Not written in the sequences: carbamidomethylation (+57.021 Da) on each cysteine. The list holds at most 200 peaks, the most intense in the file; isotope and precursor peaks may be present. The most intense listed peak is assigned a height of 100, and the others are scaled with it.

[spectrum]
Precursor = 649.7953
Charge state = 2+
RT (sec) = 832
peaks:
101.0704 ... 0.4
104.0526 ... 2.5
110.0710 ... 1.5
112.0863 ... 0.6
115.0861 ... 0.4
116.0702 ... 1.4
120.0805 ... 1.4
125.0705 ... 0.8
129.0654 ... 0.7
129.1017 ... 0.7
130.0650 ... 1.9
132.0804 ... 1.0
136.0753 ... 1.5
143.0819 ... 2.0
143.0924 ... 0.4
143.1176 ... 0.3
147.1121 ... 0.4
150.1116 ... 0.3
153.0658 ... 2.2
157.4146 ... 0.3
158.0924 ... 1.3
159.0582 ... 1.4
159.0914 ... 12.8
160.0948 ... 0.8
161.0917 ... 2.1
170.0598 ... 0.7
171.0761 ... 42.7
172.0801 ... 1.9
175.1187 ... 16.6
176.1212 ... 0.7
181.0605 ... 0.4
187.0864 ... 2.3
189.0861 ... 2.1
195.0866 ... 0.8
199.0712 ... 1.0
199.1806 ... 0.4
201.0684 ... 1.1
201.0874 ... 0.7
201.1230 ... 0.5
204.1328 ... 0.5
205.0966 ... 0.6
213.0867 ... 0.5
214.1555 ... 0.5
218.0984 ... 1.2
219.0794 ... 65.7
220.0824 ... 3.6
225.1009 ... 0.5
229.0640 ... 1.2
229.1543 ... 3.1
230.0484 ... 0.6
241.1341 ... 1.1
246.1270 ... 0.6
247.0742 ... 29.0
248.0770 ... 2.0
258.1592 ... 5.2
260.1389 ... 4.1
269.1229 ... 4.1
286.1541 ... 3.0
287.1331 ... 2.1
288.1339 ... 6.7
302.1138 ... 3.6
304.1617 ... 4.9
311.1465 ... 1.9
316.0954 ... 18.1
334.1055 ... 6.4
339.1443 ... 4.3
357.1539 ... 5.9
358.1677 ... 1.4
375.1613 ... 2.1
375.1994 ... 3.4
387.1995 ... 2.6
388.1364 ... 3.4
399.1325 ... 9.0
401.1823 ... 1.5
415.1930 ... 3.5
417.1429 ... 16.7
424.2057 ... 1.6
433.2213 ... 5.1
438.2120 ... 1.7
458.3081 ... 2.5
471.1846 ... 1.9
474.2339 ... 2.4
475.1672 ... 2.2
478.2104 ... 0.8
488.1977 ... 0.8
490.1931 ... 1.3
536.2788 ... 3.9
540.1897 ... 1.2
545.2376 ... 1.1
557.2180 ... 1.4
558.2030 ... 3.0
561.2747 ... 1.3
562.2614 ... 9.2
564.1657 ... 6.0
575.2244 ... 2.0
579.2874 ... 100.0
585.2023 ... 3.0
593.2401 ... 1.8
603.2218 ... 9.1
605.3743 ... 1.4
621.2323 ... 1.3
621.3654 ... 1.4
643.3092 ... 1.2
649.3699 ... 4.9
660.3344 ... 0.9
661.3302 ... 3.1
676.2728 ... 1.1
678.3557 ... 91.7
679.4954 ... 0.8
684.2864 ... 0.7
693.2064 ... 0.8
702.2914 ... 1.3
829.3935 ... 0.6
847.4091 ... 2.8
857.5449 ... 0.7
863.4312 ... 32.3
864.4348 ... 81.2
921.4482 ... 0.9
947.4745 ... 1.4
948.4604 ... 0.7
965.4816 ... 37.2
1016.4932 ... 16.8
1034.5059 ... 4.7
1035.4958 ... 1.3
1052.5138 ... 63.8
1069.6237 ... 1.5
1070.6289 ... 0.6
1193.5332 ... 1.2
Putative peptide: DMSTWVFGAER - confident, 99%
PTMs: none; Elemental formula: C57H83N15O18S; Monoisotopic mass: 1297.5761 Da; Matched intensity: 80%
Interpreted peaks: 101.0704 = internal GA-CO, 104.0526 = imm M, 112.0863 = imm R-NH3, 120.0805 = imm F, 129.0654 = internal GA, 158.0924 = y1-NH3, 159.0914 = imm W, 160.0948 = imm W 13C, 161.0917 = internal ST-CO, 171.0761 = internal ST-H2O, 172.0801 = internal ST-H2O 13C, 175.1187 = y1, 176.1212 = y1 13C, 189.0861 = internal ST, 201.0874 = internal AE, 205.0966 = internal FG, 219.0794 = a2, 220.0824 = a2 13C, 229.0640 = b2-H2O, 247.0742 = b2, 248.0770 = b2 13C, 260.1389 = internal TW-CO, 286.1541 = y2-H2O, 287.1331 = y2-NH3, 288.1339 = internal TW, 304.1617 = y2, 316.0954 = b3-H2O, 334.1055 = b3, 358.1677 = y3-NH3, 375.1994 = y3, 387.1995 = internal TWV, 415.1930 = y4-NH3, 417.1429 = b4-H2O, 424.2057 = y7-NH3^2, 433.2213 = internal WVF, 474.2339 = internal STWV, 561.2747 = y5-H2O, 562.2614 = y5-NH3, 579.2874 = y5, 593.2401 = a5, 603.2218 = b5-H2O, 621.2323 = b5, 661.3302 = y6-NH3, 678.3557 = y6, 702.2914 = b6-H2O, 847.4091 = y7-NH3, 864.4348 = y7, 947.4745 = y8-H2O, 948.4604 = y8-NH3, 965.4816 = y8, 1034.5059 = y9-H2O, 1035.4958 = y9-NH3, 1052.5138 = y9

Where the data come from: Enzyme: trypsin. Instrument used: Orbitrap Fusion Lumos.